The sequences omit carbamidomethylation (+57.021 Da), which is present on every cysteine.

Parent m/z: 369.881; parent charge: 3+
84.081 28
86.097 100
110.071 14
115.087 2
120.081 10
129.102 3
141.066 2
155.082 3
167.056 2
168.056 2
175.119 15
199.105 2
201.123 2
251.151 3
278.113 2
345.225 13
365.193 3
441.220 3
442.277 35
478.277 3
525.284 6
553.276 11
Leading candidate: KYGGFIPGIR
Estimated confidence: 0.90
Molecular formula: C53H82N14O12 | Calculated mass: 1106.6237 Da | Backbone bonds with an ion: 4 of 9 | Neutral mass: 1106.621 Da
Fragment annotation:
* 84.08 = K-NH3 immonium
* 86.10 = L/I immonium
* 120.08 = F immonium
* 155.08 = int. PG
* 175.12 = y1
* 278.11 = int. YGG
* 345.23 = y3
* 442.28 = y4
* 525.28 = a5
* 553.28 = b5

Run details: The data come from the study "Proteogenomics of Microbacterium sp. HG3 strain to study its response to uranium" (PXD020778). The sample comes from Microbacterium sp. Sample details: strain: HG3. Enzyme: trypsin. What were the spectra measured on? Q Exactive HF.